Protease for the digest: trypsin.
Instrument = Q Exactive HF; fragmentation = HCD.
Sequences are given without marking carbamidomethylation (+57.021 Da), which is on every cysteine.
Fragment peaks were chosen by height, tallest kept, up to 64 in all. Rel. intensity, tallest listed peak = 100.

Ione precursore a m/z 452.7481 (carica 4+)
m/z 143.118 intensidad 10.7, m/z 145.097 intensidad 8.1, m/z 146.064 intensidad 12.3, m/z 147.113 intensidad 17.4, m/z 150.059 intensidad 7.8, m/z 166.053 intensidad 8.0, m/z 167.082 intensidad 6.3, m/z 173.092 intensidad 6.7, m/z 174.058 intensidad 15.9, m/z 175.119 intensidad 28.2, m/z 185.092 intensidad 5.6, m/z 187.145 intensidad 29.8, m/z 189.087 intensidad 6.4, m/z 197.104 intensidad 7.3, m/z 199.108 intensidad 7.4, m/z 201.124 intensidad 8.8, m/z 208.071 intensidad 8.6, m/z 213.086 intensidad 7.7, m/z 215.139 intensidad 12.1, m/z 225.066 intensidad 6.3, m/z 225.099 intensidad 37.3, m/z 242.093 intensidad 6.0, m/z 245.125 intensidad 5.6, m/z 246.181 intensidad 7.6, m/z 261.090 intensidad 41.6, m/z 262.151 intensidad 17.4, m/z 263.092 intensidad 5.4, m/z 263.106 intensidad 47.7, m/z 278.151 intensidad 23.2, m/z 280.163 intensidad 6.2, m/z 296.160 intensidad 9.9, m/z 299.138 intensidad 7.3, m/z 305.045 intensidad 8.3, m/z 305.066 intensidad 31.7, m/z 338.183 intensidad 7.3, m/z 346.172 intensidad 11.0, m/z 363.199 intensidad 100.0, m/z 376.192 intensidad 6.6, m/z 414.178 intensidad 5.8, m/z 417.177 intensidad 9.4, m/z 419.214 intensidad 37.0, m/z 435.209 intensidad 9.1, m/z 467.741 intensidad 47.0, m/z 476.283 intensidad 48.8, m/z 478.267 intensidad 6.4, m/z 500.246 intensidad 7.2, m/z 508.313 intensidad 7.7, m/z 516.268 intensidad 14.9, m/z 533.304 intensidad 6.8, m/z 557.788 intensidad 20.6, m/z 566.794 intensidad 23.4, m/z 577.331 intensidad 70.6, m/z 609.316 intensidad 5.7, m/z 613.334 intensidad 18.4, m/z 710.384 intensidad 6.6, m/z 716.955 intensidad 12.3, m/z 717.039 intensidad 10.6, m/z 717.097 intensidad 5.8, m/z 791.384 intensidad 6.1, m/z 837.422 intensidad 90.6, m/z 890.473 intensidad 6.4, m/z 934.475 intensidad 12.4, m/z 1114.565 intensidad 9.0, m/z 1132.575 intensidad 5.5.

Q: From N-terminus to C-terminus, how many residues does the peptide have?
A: The peptide is 16 residues long.

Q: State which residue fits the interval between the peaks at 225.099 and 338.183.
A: Difference 113.084, in line with leucine or isoleucine (L/I) (residue mass 113.084).

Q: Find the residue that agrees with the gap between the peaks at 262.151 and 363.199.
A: Delta = 101.048; match: threonine (T) (residue mass 101.048).

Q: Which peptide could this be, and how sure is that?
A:
1) SHLDRIDPPTVTITSR | 99%

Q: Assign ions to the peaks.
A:
- 175.119: y1
- 185.092: int. DP-CO
- 187.145: int. TI-CO
- 189.087: int. TS
- 197.104: a2
- 199.108: int. PT
- 201.124: int. TV
- 213.086: int. DP
- 215.139: int. TI
- 225.099: b2
- 245.125: y2-NH3
- 262.151: y2
- 278.151: int. PPT-H2O
- 280.163: y5-H2O++
- 296.160: int. PPT
- 338.183: b3
- 346.172: y3-NH3
- 363.199: y3
- 419.214: b7++
- 467.741: b8++
- 476.283: y4
- 500.246: int. DRID
- 516.268: b9++
- 557.788: b10-H2O++
- 566.794: b10++
- 577.331: y5
- 609.316: b5
- 837.422: b7
- 934.475: b8
- 1114.565: b10-H2O
- 1132.575: b10

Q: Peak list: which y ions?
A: y1, y2, y3, y4 and y5.

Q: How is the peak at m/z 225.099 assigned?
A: Peak m/z 225.099 -> b2: the first 2 residues (SH), charge 1+.

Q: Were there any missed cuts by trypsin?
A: The peptide has 1, after R5.